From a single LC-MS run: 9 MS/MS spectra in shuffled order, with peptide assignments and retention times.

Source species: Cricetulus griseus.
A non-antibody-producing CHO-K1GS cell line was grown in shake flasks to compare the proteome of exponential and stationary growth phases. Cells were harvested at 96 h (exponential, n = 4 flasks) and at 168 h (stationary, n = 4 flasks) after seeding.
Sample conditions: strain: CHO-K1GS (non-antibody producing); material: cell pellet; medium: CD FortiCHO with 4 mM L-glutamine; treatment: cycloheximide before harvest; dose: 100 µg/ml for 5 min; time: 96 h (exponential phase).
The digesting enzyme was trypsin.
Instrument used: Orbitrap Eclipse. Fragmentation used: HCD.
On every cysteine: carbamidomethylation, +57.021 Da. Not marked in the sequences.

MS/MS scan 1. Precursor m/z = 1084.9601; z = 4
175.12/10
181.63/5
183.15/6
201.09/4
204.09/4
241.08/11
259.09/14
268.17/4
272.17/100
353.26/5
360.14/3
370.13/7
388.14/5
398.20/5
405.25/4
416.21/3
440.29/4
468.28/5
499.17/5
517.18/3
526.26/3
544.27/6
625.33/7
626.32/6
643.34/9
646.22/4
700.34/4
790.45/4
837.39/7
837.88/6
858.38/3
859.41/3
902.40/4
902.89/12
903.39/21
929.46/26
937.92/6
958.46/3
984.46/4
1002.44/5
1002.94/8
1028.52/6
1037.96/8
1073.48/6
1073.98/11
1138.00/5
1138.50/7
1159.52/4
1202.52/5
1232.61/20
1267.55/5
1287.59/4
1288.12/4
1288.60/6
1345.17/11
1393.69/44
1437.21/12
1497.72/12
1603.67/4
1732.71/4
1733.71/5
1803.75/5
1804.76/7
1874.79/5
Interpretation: QTSVQVSENGEEEEEEEEEAAEAEFGEEDLFHQQGDPR - high, 99%
Assigned peaks: 175.12 -> y1 | 201.09 -> int EA | 241.08 -> int EE-H2O | 259.09 -> int EE | 272.17 -> y2 | 370.13 -> int EEE-H2O | 388.14 -> int EEE | 398.20 -> b4-H2O | 416.21 -> b4 | 517.18 -> int EEEE | 526.26 -> b5-H2O | 544.27 -> b5 | 625.33 -> b6-H2O | 626.32 -> b6-NH3 | 643.34 -> b6 | 700.34 -> y6 | 837.39 -> y7 | 837.88 -> y14²⁺ | 859.41 -> b8 | 902.40 -> y15²⁺ | 937.92 -> y16²⁺ | 984.46 -> y8 | 1002.44 -> y17²⁺ | 1002.94 -> y17²⁺ isotope | 1037.96 -> y18²⁺ | 1073.48 -> y19²⁺ | 1073.98 -> y19²⁺ isotope | 1138.00 -> y20²⁺ | 1138.50 -> y20²⁺ isotope | 1159.52 -> b11 | 1202.52 -> y21²⁺
RT: 84.1 min

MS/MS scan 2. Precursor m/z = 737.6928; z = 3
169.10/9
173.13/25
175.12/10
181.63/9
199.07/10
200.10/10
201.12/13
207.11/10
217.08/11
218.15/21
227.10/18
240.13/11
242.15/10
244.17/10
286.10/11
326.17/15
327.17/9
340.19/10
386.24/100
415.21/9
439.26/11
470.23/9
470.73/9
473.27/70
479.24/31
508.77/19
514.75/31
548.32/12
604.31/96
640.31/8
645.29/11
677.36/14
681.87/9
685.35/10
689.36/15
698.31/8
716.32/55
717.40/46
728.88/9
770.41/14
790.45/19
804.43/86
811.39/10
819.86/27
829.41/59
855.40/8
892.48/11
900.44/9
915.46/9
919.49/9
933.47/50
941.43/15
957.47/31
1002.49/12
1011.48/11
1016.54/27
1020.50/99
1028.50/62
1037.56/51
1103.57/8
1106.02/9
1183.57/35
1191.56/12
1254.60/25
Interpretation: GSQDKEAIQAYSESLMSPAAK - high, 99%
Assigned peaks: 169.10 -> int PA | 199.07 -> int SE-H2O | 200.10 -> int QA | 201.12 -> y2-NH3 | 217.08 -> int SE | 218.15 -> y2 | 240.13 -> int PAA | 242.15 -> int IQ | 327.17 -> int SPAA | 386.24 -> y4 | 415.21 -> b8²⁺ | 470.23 -> b9-H2O²⁺ | 470.73 -> b9-NH3²⁺ | 473.27 -> y5 | 479.24 -> b9²⁺ | 514.75 -> b10²⁺ | 604.31 -> y6 | 645.29 -> b6 | 698.31 -> b7-H2O | 716.32 -> b7 | 717.40 -> y7 | 804.43 -> y8 | 811.39 -> b8-H2O | 829.41 -> b8 | 915.46 -> y9-H2O | 933.47 -> y9 | 957.47 -> b9 | 1002.49 -> y10-H2O | 1011.48 -> b10-NH3 | 1020.50 -> y10 | 1028.50 -> b10 | 1183.57 -> y11 | 1191.56 -> b11 | 1254.60 -> y12
Probably co-isolated: IPEVPAVPATDAAPK, charge 2, m/z 738.41; its peaks: 244.17 -> y2 | 340.19 -> b3 | 439.26 -> b4 | 770.41 -> y8 | 1037.56 -> y11
RT: 59.9 min

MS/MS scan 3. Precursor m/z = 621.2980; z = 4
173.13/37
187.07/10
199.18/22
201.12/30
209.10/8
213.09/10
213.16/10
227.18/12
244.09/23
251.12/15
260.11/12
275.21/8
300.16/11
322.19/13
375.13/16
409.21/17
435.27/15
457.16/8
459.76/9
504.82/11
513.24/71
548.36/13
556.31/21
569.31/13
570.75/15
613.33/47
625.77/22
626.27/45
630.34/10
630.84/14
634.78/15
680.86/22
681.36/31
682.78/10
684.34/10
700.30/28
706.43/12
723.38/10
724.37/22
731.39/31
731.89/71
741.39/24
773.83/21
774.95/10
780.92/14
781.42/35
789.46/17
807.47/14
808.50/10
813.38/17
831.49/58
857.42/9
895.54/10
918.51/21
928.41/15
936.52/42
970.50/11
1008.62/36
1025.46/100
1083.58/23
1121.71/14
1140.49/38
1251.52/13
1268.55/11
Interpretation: ILAHLTGTEFMQDPDEDYMKK - high, 99%
Assigned peaks: 199.18 -> a2 | 209.10 -> int AH | 213.09 -> int DP | 227.18 -> b2 | 244.09 -> int QD | 260.11 -> int MQ | 275.21 -> y2 | 322.19 -> int LAH | 375.13 -> int MQD | 435.27 -> b4 | 457.16 -> int DPDE | 459.76 -> b9-H2O²⁺ | 513.24 -> y8²⁺ | 548.36 -> b5 | 569.31 -> y4 | 570.75 -> y9²⁺ | 625.77 -> y10-H2O²⁺ | 626.27 -> y10-NH3²⁺ | 634.78 -> y10²⁺ | 684.34 -> y5 | 700.30 -> y11²⁺ | 706.43 -> b7 | 773.83 -> y12²⁺ | 789.46 -> b8-H2O | 807.47 -> b8 | 813.38 -> y6 | 918.51 -> b9-H2O | 928.41 -> y7 | 936.52 -> b9 | 1025.46 -> y8 | 1083.58 -> b10 | 1140.49 -> y9 | 1251.52 -> y10-NH3 | 1268.55 -> y10
Probably co-isolated: TVLQRPLSLIQGPPGTGK, charge 3, m/z 621.37; its peaks: 201.12 -> b2 | 556.31 -> y6 | 613.33 -> y7 | 741.39 -> y8 | 895.54 -> b8 | 1008.62 -> b9 | 1121.71 -> b10
RT: 64.3 min

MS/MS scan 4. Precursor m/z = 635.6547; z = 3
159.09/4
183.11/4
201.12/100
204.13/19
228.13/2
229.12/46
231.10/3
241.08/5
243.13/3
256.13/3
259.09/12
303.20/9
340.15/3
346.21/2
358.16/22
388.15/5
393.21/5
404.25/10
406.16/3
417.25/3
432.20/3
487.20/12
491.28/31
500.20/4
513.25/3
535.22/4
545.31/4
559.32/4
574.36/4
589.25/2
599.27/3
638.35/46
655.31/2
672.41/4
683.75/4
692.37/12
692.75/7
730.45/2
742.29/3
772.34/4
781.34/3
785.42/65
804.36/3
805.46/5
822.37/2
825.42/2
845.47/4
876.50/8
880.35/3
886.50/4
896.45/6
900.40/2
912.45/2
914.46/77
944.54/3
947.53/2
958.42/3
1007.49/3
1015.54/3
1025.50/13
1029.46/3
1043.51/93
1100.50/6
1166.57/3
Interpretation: FFHPDQWAALFQAAGAK - high, 98%
Assigned peaks: 159.09 -> imm. W | 201.12 -> y2-NH3 | 256.13 -> b4-H2O²⁺ | 346.21 -> y4 | 417.25 -> y5 | 432.20 -> b3 | 545.31 -> y6 | 692.37 -> y7 | 772.34 -> b6 | 805.46 -> y8 | 876.50 -> y9 | 947.53 -> y10 | 958.42 -> b7 | 1029.46 -> b8 | 1100.50 -> b9
Probably co-isolated: DLEEFFSTVGK, charge 2, m/z 636.31; its peaks: 204.13 -> y2 | 229.12 -> b2 | 303.20 -> y3 | 358.16 -> b3 | 404.25 -> y4 | 487.20 -> b4 | 491.28 -> y5 | 638.35 -> y6 | 781.34 -> b6 | 785.42 -> y7 | 914.46 -> y8 | 1043.51 -> y9
RT: 94.7 min

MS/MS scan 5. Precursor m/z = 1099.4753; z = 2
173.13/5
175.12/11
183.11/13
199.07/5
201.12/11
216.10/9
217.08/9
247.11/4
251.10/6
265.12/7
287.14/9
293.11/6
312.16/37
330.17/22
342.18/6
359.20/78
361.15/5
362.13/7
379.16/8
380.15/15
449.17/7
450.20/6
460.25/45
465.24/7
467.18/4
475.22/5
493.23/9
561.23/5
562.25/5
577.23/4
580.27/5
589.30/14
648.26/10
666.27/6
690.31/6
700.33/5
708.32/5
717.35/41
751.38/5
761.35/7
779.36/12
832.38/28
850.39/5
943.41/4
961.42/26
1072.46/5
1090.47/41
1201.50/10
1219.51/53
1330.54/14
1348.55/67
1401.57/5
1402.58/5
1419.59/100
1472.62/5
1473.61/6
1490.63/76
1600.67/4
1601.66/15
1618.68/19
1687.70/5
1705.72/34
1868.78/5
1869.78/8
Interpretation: LSEYSQAAEEEEDQETPSR - high, 99%
Assigned peaks: 173.13 -> a2 | 175.12 -> y1 | 183.11 -> b2-H2O | 199.07 -> int SE-H2O | 201.12 -> b2 | 216.10 -> int SQ | 217.08 -> int SE | 251.10 -> int YS | 265.12 -> int EY-CO | 287.14 -> int SQA | 293.11 -> int EY | 312.16 -> b3-H2O | 330.17 -> b3 | 342.18 -> y3-NH3 | 359.20 -> y3 | 361.15 -> int YSQ-H2O | 362.13 -> int SEY-H2O | 379.16 -> int YSQ | 380.15 -> int SEY | 450.20 -> int YSQA | 460.25 -> y4 | 465.24 -> a4 | 467.18 -> int SEYS | 475.22 -> b4-H2O | 493.23 -> b4 | 562.25 -> b5-H2O | 580.27 -> b5 | 589.30 -> y5 | 690.31 -> b6-H2O | 700.33 -> y6-NH3 | 708.32 -> b6 | 717.35 -> y6 | 761.35 -> b7-H2O | 779.36 -> b7 | 832.38 -> y7 | 850.39 -> b8 | 943.41 -> y8-H2O | 961.42 -> y8 | 1072.46 -> y9-H2O | 1090.47 -> y9 | 1201.50 -> y10-H2O | 1219.51 -> y10 | 1330.54 -> y11-H2O | 1348.55 -> y11 | 1401.57 -> y12-H2O | 1402.58 -> y12-H2O isotope | 1419.59 -> y12 | 1472.62 -> y13-H2O | 1473.61 -> y13-H2O isotope | 1490.63 -> y13 | 1600.67 -> y14-H2O | 1601.66 -> y14-NH3 | 1618.68 -> y14 | 1687.70 -> y15-H2O | 1705.72 -> y15 | 1868.78 -> y16 | 1869.78 -> y16 isotope
RT: 41.1 min

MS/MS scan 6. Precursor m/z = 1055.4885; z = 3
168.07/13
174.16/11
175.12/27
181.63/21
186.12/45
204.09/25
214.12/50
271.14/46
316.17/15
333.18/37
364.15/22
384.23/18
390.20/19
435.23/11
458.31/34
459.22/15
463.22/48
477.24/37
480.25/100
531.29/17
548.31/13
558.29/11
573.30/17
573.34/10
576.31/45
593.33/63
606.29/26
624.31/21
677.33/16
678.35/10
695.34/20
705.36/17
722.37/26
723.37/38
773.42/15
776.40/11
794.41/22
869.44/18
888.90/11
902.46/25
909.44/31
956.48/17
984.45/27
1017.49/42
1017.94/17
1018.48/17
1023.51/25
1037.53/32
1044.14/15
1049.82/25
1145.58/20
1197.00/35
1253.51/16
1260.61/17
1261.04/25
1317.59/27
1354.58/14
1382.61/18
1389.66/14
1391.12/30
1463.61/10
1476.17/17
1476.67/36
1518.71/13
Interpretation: NVGIFLKNEDEEEEEEDKDEAEDLLGR - high, 99%
Assigned peaks: 175.12 -> y1 | 186.12 -> a2 | 214.12 -> b2 | 271.14 -> b3 | 384.23 -> b4 | 458.31 -> y4 | 531.29 -> b5 | 573.30 -> y10²⁺ | 573.34 -> y5 | 773.42 -> y7 | 888.90 -> y15²⁺ | 902.46 -> y8 | 984.45 -> y25³⁺ | 1017.49 -> y9 | 1017.94 -> y17²⁺ | 1049.82 -> precursor-NH3³⁺ | 1145.58 -> y10 | 1197.00 -> y20²⁺ | 1260.61 -> y11 | 1261.04 -> y21²⁺ | 1317.59 -> y22²⁺ | 1382.61 -> y23-NH3²⁺ | 1389.66 -> y12 | 1391.12 -> y23²⁺ | 1476.17 -> y25²⁺ | 1476.67 -> y25²⁺ isotope | 1518.71 -> y13
RT: 74.7 min

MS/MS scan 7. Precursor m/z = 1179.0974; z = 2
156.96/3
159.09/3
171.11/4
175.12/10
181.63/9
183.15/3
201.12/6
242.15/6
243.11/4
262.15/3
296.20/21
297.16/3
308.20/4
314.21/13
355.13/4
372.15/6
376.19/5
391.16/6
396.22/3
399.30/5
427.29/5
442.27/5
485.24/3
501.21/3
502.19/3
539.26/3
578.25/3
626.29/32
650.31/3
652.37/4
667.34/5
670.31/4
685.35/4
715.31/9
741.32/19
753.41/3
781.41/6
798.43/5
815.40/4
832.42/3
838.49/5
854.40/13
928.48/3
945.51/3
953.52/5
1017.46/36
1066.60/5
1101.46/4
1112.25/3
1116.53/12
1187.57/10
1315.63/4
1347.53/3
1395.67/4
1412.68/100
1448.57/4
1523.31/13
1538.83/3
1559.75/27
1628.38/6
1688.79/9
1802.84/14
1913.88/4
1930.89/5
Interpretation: ISLLQNEFPQAVYIDSYNSR - high, 99%
Assigned peaks: 171.11 -> int AV | 175.12 -> y1 | 201.12 -> b2 | 242.15 -> int LQ | 243.11 -> int QN | 262.15 -> y2 | 296.20 -> b3-H2O | 297.16 -> int PQA | 314.21 -> b3 | 372.15 -> int QNE | 376.19 -> y3 | 391.16 -> int NEF | 396.22 -> int PQAV | 399.30 -> a4 | 427.29 -> b4 | 442.27 -> int SLLQ | 485.24 -> int LQNE | 539.26 -> y4 | 626.29 -> y5 | 652.37 -> b6-NH3 | 741.32 -> y6 | 781.41 -> b7-NH3 | 798.43 -> b7 | 854.40 -> y7 | 928.48 -> b8-NH3 | 945.51 -> b8 | 1017.46 -> y8 | 1116.53 -> y9 | 1187.57 -> y10 | 1315.63 -> y11 | 1395.67 -> y12-NH3 | 1412.68 -> y12 | 1559.75 -> y13 | 1688.79 -> y14 | 1802.84 -> y15 | 1913.88 -> y16-NH3 | 1930.89 -> y16
RT: 96.1 min

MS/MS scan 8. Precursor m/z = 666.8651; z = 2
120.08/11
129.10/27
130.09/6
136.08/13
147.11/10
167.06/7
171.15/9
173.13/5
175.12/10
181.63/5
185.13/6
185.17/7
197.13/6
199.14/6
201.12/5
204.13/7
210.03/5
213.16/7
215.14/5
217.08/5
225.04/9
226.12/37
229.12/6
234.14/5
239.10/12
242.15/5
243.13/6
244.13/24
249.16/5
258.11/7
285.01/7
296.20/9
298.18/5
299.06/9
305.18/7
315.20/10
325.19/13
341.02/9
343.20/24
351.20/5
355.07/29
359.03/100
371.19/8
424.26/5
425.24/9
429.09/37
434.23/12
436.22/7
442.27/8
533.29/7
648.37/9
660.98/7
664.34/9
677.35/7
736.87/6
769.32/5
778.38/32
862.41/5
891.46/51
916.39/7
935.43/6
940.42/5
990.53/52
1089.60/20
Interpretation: GSVVVLNMVEASK - high, 99%
Assigned peaks: 129.10 -> y1-H2O | 130.09 -> y1-NH3 | 147.11 -> y1 | 226.12 -> b3-H2O | 234.14 -> y2 | 244.13 -> b3 | 305.18 -> y3 | 315.20 -> a4 | 325.19 -> b4-H2O | 343.20 -> b4 | 424.26 -> b5-H2O | 434.23 -> y4 | 442.27 -> b5 | 533.29 -> y5 | 664.34 -> y6 | 778.38 -> y7 | 891.46 -> y8 | 990.53 -> y9 | 1089.60 -> y10
RT: 68.0 min

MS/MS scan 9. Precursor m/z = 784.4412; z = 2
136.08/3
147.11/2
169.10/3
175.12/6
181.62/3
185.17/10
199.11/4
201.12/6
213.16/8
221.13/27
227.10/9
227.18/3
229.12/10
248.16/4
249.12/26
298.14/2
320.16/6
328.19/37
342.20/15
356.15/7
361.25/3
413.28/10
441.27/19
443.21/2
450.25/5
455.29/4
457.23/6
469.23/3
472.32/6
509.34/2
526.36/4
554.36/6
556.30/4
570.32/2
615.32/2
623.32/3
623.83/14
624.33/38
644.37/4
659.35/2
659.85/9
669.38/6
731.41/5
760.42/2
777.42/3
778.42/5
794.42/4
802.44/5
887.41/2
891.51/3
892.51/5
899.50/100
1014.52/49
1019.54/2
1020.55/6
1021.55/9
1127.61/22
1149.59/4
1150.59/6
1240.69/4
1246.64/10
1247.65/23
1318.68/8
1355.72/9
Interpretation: VLDLLDPASGDLAIR - high, 99%
Assigned peaks: 169.10 -> int PA | 175.12 -> y1 | 185.17 -> a2 | 201.12 -> int LD-CO | 213.16 -> b2 | 227.18 -> int LL | 229.12 -> int LD | 328.19 -> b3 | 342.20 -> int LDL | 413.28 -> a4 | 441.27 -> b4 | 450.25 -> y9²⁺ | 455.29 -> int LDLL | 457.23 -> int DLLD | 472.32 -> y4 | 526.36 -> a5 | 554.36 -> b5 | 644.37 -> y6 | 669.38 -> b6 | 731.41 -> y7 | 802.44 -> y8 | 899.50 -> y9 | 1014.52 -> y10 | 1127.61 -> y11 | 1240.69 -> y12 | 1355.72 -> y13
RT: 95.9 min